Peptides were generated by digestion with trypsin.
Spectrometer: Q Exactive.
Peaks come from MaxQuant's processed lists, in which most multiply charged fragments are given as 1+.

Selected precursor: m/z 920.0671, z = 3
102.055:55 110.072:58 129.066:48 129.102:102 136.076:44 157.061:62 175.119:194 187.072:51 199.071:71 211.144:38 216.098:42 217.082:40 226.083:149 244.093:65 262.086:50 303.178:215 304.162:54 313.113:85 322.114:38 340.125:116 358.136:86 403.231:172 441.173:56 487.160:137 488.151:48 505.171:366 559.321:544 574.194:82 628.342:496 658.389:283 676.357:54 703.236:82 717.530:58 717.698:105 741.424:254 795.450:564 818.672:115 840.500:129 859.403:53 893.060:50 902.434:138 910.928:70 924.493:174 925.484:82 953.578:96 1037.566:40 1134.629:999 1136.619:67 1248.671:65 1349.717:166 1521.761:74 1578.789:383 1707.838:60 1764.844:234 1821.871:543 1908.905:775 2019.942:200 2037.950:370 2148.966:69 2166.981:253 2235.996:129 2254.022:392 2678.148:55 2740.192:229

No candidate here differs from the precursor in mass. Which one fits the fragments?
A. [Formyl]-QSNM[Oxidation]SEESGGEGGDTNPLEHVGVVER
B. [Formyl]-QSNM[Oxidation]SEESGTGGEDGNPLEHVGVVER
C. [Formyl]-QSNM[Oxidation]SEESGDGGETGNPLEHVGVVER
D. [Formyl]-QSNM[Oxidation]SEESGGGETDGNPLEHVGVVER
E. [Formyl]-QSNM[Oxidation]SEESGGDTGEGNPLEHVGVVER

Pick A, [Formyl]-QSNM[Oxidation]SEESGGEGGDTNPLEHVGVVER. Matching the b and y ions to the spectrum gives 24 for A, 20 for B, 20 for C, 22 for D and 21 for E.

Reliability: 0.90
Annotation: 102.055 immonium E | 110.072 immonium H | 129.066 a1 | 157.061 b1 | 175.119 y1 | 187.072 internal-GE | 199.071 internal-SE-H2O | 211.144 internal-PL | 216.098 a2 | 217.082 internal-SE | 226.083 b2-H2O | 244.093 b2 | 262.086 internal-NM[Oxidation] | 304.162 y2 | 340.125 b3-H2O | 358.136 b3 | 403.231 y3 | 441.173 b4-CH4SO | 487.160 b4-H2O | 505.171 b4 | 559.321 y5 | 574.194 b5-H2O | 658.389 y6 | 703.236 b6-H2O | 795.450 y7 | 902.434 y18-H2O^2 | 924.493 y8 | 1037.566 y9 | 1134.629 y10 | 1248.671 y11 | 1349.717 y12 | 1521.761 y14 | 1578.789 y15 | 1707.838 y16 | 1764.844 y17 | 1821.871 y18 | 1908.905 y19 | 2019.942 y20-H2O | 2037.950 y20 | 2148.966 y21-H2O | 2166.981 y21 | 2235.996 y22-H2O | 2254.022 y22